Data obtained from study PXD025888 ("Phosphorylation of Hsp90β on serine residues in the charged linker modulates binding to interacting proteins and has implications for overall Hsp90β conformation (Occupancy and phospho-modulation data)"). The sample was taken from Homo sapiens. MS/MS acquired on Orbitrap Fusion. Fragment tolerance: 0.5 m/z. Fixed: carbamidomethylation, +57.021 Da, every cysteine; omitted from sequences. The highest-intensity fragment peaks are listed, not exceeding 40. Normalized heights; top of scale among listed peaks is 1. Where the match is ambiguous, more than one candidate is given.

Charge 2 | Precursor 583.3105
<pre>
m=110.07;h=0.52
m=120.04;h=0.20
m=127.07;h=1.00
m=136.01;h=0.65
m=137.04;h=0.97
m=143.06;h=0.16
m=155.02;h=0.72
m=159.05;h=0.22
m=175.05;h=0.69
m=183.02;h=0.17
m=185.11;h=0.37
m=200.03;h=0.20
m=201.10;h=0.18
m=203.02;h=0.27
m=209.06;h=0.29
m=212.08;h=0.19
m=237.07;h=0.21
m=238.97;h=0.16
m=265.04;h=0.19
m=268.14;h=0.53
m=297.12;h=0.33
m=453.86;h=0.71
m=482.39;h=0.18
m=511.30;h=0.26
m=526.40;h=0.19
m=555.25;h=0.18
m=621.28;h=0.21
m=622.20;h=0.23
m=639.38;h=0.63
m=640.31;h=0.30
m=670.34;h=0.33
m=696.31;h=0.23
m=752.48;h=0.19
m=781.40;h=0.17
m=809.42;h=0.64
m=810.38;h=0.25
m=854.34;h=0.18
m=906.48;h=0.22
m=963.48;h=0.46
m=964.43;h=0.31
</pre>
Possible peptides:
1) AMGPGIQQDIK(+8.01): 99%
Molecular formula: C43[13C]6H84N12[15N]2O16S
Theoretical neutral mass: 1164.6052 Da
Share of listed intensity explained: 58%
Source protein: Serine/threonine-protein kinase mTOR (MTOR, P42345)
Organism: Homo sapiens
Measured neutral mass: 1164.606 Da
Labelled peaks:
<pre>
m=110.07;h=0.52 ?
m=120.04;h=0.20 ?
m=127.07;h=1.00 ?
m=136.01;h=0.65 ?
m=137.04;h=0.97 y1-H2O
m=143.06;h=0.16 ?
m=155.02;h=0.72 y1
m=159.05;h=0.22 ?
m=175.05;h=0.69 a2
m=183.02;h=0.17 ?
m=185.11;h=0.37 b2-H2O
m=200.03;h=0.20 ?
m=201.10;h=0.18 ?
m=203.02;h=0.27 b2
m=209.06;h=0.29 ?
m=212.08;h=0.19 ?
m=237.07;h=0.21 ?
m=238.97;h=0.16 ?
m=265.04;h=0.19 ?
m=268.14;h=0.53 y2
m=297.12;h=0.33 ?
m=453.86;h=0.71 y8^2
m=482.39;h=0.18 y9^2
m=511.30;h=0.26 y4
m=526.40;h=0.19 ?
m=555.25;h=0.18 ?
m=621.28;h=0.21 y5-H2O
m=622.20;h=0.23 y5-NH3
m=639.38;h=0.63 y5
m=640.31;h=0.30 y5 isotope
m=670.34;h=0.33 ?
m=696.31;h=0.23 ?
m=752.48;h=0.19 y6
m=781.40;h=0.17 ?
m=809.42;h=0.64 y7
m=810.38;h=0.25 y7 isotope
m=854.34;h=0.18 ?
m=906.48;h=0.22 y8
m=963.48;h=0.46 y9
m=964.43;h=0.31 y9 isotope
</pre>